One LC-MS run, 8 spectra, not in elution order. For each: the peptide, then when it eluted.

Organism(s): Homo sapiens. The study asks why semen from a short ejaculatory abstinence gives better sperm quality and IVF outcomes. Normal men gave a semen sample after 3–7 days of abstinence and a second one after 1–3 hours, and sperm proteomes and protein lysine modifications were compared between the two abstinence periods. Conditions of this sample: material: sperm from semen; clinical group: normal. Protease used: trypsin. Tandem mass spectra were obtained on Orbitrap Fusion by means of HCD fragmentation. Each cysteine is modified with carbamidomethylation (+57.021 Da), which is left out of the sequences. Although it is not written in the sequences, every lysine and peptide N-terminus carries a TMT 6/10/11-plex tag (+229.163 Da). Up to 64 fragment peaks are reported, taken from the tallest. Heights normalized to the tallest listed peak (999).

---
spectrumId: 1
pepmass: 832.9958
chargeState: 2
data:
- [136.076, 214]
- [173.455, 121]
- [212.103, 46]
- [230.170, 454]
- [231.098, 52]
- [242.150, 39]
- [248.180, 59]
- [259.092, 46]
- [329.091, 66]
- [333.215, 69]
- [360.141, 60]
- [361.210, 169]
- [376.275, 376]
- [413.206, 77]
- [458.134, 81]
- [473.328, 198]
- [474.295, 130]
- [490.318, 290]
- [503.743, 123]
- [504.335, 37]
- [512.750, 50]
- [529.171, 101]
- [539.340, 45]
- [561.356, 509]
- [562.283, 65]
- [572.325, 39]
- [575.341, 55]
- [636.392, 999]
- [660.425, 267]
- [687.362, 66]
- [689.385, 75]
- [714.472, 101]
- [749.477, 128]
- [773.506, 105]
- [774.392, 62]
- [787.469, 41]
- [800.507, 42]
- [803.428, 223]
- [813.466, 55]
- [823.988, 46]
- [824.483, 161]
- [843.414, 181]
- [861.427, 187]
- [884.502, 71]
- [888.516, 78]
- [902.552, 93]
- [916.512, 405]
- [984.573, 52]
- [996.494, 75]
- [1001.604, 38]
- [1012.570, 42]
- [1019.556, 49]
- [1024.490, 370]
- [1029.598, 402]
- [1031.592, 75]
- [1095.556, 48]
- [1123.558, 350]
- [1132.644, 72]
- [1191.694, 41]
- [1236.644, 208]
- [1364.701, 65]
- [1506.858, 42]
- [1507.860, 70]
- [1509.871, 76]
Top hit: MLTNNLIPYK, 0.99
Marked peaks: {"y1 +K": 376.275, "y2 +Y": 539.340, "y3 +P": 636.392, "y4 +I": 749.477, "y8": 1191.694, "b1 +M": 361.210, "b2 +L": 474.295, "b3 +T": 575.341, "b4 +N": 689.385, "b5 +N": 803.428, "b6 +L": 916.512, "b7 +I": 1029.598, "b7-NH3": 1012.570, "a1": 333.215, "a6": 888.516, "a7": 1001.604, "prec-H2O(2+)": 823.988, "prec-NH3(2+)": 824.483, "immonium Y": 136.076, "tag ion": 230.170}
Looks chimeric with: QGGSQSSYVLQTEELVANK, 3+, precursor 832.78. Ions: y2 490.318, y3 561.356, y4 660.425, b5 687.362, y5 773.506, b6 774.392, b7 861.427, y6 902.552, b8 1024.490, y7 1031.592, b9 1123.558, y8 1132.644, b10 1236.644, b11 1364.701
Recorded at 29.6 min

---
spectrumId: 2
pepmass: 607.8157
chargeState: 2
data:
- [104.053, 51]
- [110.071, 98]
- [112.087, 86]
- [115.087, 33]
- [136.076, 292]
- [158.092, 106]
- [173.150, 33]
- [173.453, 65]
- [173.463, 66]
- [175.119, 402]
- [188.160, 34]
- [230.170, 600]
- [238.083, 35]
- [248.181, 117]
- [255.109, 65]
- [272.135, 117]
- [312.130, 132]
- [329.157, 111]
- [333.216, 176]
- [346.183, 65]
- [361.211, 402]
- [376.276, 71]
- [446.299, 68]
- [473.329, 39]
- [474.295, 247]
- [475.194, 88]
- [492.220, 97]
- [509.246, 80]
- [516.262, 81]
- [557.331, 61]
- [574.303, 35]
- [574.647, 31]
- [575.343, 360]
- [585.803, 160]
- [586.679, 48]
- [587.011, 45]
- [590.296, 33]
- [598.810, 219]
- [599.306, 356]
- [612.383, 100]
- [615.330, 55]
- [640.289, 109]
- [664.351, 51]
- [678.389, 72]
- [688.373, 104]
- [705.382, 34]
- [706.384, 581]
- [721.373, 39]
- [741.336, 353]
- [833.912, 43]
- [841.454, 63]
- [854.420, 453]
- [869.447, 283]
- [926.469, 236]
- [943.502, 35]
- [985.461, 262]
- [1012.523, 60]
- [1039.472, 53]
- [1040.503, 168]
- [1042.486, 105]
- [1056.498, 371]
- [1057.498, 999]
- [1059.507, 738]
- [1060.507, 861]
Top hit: MITMYGNR, 0.99
Marked peaks: {"y1 +R": 175.119, "y3 +GN": 346.183, "y4 +Y": 509.246, "y5 +M": 640.289, "y6 +T": 741.336, "y7 +I": 854.420, "b1 +M": 361.211, "b2 +I": 474.295, "b3 +T": 575.343, "b4 +M": 706.384, "b5 +Y": 869.447, "b6 +G": 926.469, "b7 +N": 1040.503, "y1-NH3": 158.092, "y2-NH3": 272.135, "y3-NH3": 329.157, "y4-NH3": 492.220, "y5-NH3(2+)": 312.130, "b3-H2O": 557.331, "b4-H2O": 688.373, "a1": 333.216, "a2": 446.299, "a4": 678.389, "a5": 841.454, "a7": 1012.523, "prec-H2O(2+)": 598.810, "prec-NH3(2+)": 599.306, "immonium M": 104.053, "immonium R-NH3": 112.087, "immonium Y": 136.076, "tag ion": 230.170}
Recorded at 22.1 min

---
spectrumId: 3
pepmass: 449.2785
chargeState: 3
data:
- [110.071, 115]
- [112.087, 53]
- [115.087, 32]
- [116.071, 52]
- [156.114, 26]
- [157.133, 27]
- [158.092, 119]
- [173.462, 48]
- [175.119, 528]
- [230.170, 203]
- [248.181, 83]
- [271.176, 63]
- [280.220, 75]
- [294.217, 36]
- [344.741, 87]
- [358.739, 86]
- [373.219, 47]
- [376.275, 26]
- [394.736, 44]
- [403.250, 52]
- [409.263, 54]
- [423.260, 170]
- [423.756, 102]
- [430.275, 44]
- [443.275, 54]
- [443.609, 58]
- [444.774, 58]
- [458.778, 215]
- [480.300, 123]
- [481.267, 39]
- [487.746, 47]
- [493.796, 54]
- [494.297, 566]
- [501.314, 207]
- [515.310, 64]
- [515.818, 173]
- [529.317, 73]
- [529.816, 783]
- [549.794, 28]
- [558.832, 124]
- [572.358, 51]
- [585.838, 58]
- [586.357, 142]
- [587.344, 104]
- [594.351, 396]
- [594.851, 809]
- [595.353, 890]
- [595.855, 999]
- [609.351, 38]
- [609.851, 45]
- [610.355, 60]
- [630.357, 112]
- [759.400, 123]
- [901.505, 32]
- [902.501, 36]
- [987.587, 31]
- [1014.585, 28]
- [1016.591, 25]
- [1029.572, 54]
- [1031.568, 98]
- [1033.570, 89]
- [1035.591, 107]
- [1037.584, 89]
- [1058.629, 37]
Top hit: KEEAAALR, 0.99
Marked peaks: {"y1 +R": 175.119, "y4 +AAL": 430.275, "y5 +A": 501.314, "y6 +E": 630.357, "y7 +E": 759.400, "b1(2+) +K": 294.217, "b2(2+) +E": 358.739, "b3(2+) +E": 423.260, "b4(2+) +A": 458.778, "b5 +A": 987.587, "b5(2+)": 494.297, "b6 +A": 1058.629, "b6(2+)": 529.816, "b7(2+) +L": 586.357, "y1-NH3": 158.092, "y2-NH3": 271.176, "prec-H2O(3+)": 443.275, "immonium R-NH3": 112.087, "tag ion": 230.170, "prec-H2O(3+) 13C": 443.609}
Recorded at 13.4 min

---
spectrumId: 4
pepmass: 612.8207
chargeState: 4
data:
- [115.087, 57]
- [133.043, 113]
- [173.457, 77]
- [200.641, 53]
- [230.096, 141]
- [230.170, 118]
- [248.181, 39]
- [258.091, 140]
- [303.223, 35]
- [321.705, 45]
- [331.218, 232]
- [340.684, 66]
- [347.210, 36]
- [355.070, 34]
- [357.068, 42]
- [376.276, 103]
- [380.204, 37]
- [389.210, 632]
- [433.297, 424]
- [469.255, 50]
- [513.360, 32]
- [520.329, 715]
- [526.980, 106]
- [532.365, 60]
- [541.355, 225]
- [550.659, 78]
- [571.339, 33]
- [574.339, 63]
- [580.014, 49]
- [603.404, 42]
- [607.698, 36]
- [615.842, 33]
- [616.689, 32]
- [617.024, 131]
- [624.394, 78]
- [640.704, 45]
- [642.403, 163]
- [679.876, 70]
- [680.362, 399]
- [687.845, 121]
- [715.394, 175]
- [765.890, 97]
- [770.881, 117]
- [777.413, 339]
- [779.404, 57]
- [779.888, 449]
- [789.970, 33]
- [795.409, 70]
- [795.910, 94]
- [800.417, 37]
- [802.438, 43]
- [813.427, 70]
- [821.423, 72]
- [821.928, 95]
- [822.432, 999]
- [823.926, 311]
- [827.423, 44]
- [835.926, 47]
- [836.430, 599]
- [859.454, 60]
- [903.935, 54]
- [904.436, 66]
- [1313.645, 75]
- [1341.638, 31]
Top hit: TPLTCGCAQRPSIPCSGK, 0.99
Marked peaks: {"y1 +K": 376.276, "y2 +G": 433.297, "y3 +S": 520.329, "y4 +C": 680.362, "y4(2+)": 340.684, "y5 +P": 777.413, "y5(2+)": 389.210, "y9(2+)": 615.842, "y10(2+) +Q": 679.876, "y11(2+) +A": 715.394, "y12(2+) +C": 795.409, "y13(2+) +G": 823.926, "y14(2+) +C": 903.935, "b1 +T": 331.218, "b3 +PL": 541.355, "b4 +T": 642.403, "b5 +C": 802.438, "b6 +G": 859.454, "b10(2+)": 687.845, "b12(2+) +PS": 779.888, "b13(2+) +I": 836.430, "y5-H2O(2+)": 380.204, "b4-H2O": 624.394, "b12-H2O(2+)": 770.881, "b13-H2O(2+)": 827.423, "a1": 303.223, "a3": 513.360, "PC-CO internal": 230.096, "PC internal": 258.091, "QRPS internal": 469.255, "immonium C(cam)": 133.043, "tag ion": 230.170, "y12(2+) 13C": 795.910, "y14(2+) 13C": 904.436}
Recorded at 19.0 min

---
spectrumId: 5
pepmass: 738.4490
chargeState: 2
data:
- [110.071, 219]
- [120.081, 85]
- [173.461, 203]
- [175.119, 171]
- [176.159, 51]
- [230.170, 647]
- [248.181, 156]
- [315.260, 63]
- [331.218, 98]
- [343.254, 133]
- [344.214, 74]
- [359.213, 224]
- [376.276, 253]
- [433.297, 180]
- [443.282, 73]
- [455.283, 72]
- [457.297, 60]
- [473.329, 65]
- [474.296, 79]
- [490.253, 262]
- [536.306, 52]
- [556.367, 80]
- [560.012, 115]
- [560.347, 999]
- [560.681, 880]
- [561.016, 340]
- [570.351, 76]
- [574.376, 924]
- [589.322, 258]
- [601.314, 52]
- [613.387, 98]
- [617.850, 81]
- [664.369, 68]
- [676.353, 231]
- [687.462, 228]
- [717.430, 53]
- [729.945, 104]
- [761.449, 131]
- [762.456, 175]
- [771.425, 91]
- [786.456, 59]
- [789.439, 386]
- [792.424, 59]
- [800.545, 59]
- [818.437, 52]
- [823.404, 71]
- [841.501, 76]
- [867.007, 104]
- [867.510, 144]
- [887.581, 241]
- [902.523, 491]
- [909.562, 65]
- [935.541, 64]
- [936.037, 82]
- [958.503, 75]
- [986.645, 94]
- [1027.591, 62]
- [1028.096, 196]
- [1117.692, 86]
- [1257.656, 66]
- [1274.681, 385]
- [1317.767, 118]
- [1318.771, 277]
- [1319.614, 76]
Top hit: EMVSLLPTK, 0.99
Marked peaks: {"y1 +K": 376.276, "y3 +PT": 574.376, "y4 +L": 687.462, "y5 +L": 800.545, "y6 +S": 887.581, "y7 +V": 986.645, "y8 +M": 1117.692, "b1 +E": 359.213, "b2 +M": 490.253, "b3 +V": 589.322, "b4 +S": 676.353, "b5 +L": 789.439, "b6 +L": 902.523, "y3-H2O": 556.367, "b5-H2O": 771.425, "a1": 331.218, "tag ion": 230.170}
Recorded at 28.5 min

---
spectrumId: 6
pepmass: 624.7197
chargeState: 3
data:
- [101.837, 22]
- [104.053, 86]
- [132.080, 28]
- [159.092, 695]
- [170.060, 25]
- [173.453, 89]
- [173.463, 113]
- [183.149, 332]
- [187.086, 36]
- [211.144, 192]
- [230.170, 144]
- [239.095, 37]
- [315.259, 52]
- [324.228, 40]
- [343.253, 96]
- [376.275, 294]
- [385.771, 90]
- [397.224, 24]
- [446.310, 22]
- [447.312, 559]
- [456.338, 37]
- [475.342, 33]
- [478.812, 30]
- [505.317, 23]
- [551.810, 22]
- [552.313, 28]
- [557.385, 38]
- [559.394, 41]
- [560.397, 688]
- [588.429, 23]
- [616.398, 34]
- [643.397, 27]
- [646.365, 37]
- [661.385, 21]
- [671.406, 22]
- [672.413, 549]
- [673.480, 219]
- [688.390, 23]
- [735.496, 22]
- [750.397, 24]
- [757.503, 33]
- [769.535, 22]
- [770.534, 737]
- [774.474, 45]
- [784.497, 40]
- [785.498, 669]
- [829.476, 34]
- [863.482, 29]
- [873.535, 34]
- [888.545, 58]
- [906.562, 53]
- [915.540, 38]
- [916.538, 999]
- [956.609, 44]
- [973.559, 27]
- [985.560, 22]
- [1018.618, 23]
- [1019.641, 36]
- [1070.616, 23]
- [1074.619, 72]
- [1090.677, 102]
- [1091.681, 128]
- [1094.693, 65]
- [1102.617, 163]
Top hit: ILTDIMWPIIAK, 0.99
Marked peaks: {"y1 +K": 376.275, "y2 +A": 447.312, "y3 +I": 560.397, "y4 +I": 673.480, "y5 +P": 770.534, "y5(2+)": 385.771, "y6 +W": 956.609, "y6(2+)": 478.812, "b1 +I": 343.253, "b2 +L": 456.338, "b3 +T": 557.385, "b4 +D": 672.413, "b5 +I": 785.498, "b6 +M": 916.538, "b7 +W": 1102.617, "a1": 315.259, "a5": 757.503, "a6": 888.545, "a7": 1074.619, "PI-CO internal": 183.149, "PI internal": 211.144, "PII internal": 324.228, "WPI internal": 397.224, "immonium M": 104.053, "immonium W": 159.092, "tag ion": 230.170}
Looks chimeric with: IGNFIVK, 2+, precursor 624.91. Ions: y2 475.342, y3 588.429, b4 661.385, y4 735.496, b5 774.474, b6 873.535, y6 906.562
Recorded at 37.9 min

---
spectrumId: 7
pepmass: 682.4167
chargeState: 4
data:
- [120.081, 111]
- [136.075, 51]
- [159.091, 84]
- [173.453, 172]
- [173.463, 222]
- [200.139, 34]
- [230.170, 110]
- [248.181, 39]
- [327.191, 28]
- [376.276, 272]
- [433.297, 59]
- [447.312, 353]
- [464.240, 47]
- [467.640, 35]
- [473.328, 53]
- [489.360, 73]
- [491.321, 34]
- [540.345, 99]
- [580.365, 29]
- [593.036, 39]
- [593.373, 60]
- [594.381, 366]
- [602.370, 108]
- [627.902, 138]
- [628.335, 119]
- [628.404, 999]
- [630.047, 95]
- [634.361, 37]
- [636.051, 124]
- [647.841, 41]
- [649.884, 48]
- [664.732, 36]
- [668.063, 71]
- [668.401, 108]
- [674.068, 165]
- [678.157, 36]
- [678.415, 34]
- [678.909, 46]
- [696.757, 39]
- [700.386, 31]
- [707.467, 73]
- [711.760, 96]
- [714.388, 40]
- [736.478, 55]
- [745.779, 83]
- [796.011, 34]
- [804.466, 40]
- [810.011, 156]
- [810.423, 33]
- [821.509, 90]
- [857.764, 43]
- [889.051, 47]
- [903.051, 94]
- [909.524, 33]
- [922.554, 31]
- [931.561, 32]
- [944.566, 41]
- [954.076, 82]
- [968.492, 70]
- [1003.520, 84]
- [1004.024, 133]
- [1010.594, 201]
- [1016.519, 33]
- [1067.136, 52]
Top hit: LKDKEVAFWTNLFAK, 0.99
Marked peaks: {"y1 +K": 376.276, "y2 +A": 447.312, "y3 +F": 594.381, "y4 +L": 707.467, "y5 +N": 821.509, "y6 +T": 922.554, "b6(3+)": 467.640, "b7(2+) +A": 736.478, "b7(3+)": 491.321, "b8(2+) +F": 810.011, "b8(3+)": 540.345, "b9(2+) +W": 903.051, "b9(3+)": 602.370, "b10(3+) +T": 636.051, "b11(2+) +N": 1010.594, "b11(3+)": 674.068, "b12(2+) +L": 1067.136, "b12(3+)": 711.760, "b10-H2O(2+)": 944.566, "prec-NH3(4+)": 678.157, "immonium F": 120.081, "immonium W": 159.091, "tag ion": 230.170}
Recorded at 34.0 min

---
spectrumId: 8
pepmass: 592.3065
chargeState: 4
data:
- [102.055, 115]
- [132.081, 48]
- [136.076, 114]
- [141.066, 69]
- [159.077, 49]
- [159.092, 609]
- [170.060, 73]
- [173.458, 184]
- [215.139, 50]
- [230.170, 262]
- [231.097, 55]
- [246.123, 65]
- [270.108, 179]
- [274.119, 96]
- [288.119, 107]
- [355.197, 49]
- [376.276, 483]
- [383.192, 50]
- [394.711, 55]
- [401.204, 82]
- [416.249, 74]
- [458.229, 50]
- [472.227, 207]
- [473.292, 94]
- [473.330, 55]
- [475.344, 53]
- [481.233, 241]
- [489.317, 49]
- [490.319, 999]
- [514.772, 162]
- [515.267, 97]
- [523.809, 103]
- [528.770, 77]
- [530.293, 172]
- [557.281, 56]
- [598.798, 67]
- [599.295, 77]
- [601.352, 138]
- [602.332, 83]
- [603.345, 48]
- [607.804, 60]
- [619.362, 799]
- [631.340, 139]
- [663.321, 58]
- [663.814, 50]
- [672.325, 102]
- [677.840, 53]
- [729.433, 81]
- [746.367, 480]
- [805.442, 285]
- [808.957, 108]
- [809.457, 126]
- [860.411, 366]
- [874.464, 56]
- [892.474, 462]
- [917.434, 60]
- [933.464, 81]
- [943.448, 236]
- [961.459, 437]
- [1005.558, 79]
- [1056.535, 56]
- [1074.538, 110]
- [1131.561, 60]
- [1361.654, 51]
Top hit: WNTDNTLGTEISWENK, 0.99
Marked peaks: {"y1 +K": 376.276, "y2 +N": 490.319, "y3 +E": 619.362, "y4 +W": 805.442, "y5 +S": 892.474, "y6 +I": 1005.558, "b1 +W": 416.249, "b2 +N": 530.293, "b3 +T": 631.340, "b4 +D": 746.367, "b5 +N": 860.411, "b6 +T": 961.459, "b7 +L": 1074.538, "b8 +G": 1131.561, "b10 +TE": 1361.654, "y2-NH3": 473.292, "y3-H2O": 601.352, "y3-NH3": 602.332, "y4-NH3(2+)": 394.711, "y5-H2O": 874.464, "b6-H2O": 943.448, "b7-H2O": 1056.535, "a3": 603.345, "a6": 933.464, "GT-H2O internal": 141.066, "GT internal": 159.077, "TL internal": 215.139, "TE internal": 231.097, "SW-CO internal": 246.123, "GTE-H2O internal": 270.108, "SW internal": 274.119, "GTE internal": 288.119, "LGTE internal": 401.204, "immonium E": 102.055, "immonium W": 159.092, "tag ion": 230.170}
Recorded at 30.5 min